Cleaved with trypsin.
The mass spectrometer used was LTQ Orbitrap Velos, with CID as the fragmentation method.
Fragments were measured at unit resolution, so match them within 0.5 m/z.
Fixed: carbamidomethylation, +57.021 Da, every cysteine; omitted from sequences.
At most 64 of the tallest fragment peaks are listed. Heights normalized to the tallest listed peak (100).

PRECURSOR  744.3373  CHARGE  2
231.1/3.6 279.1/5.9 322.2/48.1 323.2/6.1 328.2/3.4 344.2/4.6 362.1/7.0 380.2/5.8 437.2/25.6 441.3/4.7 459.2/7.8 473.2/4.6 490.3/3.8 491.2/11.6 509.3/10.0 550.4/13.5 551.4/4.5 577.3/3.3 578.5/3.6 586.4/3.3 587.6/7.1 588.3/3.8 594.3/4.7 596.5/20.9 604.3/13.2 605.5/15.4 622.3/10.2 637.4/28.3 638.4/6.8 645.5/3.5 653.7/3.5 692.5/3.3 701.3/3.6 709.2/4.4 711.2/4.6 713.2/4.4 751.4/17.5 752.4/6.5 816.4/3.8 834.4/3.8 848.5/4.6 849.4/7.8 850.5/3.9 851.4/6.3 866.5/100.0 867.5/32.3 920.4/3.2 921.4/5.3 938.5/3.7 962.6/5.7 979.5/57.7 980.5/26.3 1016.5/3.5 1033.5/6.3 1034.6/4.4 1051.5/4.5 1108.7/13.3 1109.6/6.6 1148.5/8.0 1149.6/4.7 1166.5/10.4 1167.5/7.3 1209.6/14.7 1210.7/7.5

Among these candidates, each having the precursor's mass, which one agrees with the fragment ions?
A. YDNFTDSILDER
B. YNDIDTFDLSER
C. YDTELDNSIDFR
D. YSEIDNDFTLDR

Pick C, YDTELDNSIDFR. Number of matched b and y ions: 4 for A, 4 for B, 19 for C and 2 for D.

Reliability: almost certain
Fragment ions: b_2 = 279.1 | y_2 = 322.2 | b_3 = 380.2 | y_3 = 437.2 | y_8++ = 490.3 | b_4-H2O = 491.2 | b_4 = 509.3 | y_4 = 550.4 | y_4 isotope = 551.4 | a_5 = 594.3 | y_10-H2O++ = 596.5 | b_5-H2O = 604.3 | y_10++ = 605.5 | b_5 = 622.3 | y_5 = 637.4 | y_5 isotope = 638.4 | y_6 = 751.4 | y_6 isotope = 752.4 | b_7-NH3 = 834.4 | y_7-H2O = 848.5 | y_7-NH3 = 849.4 | y_7-NH3 isotope = 850.5 | b_7 = 851.4 | y_7 = 866.5 | y_7 isotope = 867.5 | b_8-H2O = 920.4 | b_8-NH3 = 921.4 | b_8 = 938.5 | y_8-NH3 = 962.6 | y_8 = 979.5 | y_8 isotope = 980.5 | b_9-H2O = 1033.5 | b_9 = 1051.5 | y_9 = 1108.7 | y_9 isotope = 1109.6 | b_10-H2O = 1148.5 | b_10 = 1166.5 | b_10 isotope = 1167.5 | y_10 = 1209.6 | y_10 isotope = 1210.7